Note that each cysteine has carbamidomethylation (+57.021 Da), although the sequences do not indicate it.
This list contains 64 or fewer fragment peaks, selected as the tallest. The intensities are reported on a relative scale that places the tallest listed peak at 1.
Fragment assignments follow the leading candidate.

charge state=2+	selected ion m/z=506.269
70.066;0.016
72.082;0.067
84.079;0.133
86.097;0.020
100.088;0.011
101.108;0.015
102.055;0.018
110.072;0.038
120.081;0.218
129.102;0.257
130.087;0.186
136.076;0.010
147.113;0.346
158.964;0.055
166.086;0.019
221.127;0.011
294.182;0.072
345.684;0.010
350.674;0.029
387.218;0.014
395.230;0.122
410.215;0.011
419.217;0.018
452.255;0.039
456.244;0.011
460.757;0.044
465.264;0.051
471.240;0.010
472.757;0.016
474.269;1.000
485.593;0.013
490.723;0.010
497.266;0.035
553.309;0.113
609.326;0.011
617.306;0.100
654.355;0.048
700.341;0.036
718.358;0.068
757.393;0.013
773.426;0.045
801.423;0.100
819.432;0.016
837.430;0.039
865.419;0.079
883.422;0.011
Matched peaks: {"147.113": "y1 +K", "294.182": "y2 +F", "395.230": "y3 +T", "609.326": "y5 +VD", "617.306": "b5", "718.358": "b6 +T", "865.419": "b7 +F", "129.102": "y1-H2O", "130.087": "y1-NH3", "553.309": "b5-CH4SO", "654.355": "b6-CH4SO", "700.341": "b6-H2O", "350.674": "b6-H2O++", "801.423": "b7-CH4SO", "837.430": "a7", "474.269": "precursor-CH4SO++", "497.266": "precursor-H2O++", "72.082": "imm(V)", "101.108": "imm(K)", "120.081": "imm(F)"}
ID: VM(ox)RVDTFK - high, 95%
Mods: oxidation on M2; Calculated monoisotopic mass: 1010.5219 Da; Intensity explained: 82%; Backbone bonds with an ion: 4 of 7; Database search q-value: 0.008; Observed mass: 1010.523 Da

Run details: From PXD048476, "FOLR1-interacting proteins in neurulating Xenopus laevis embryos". Organism: Xenopus laevis. Proteolysis: trypsin. Which instrument? Q Exactive.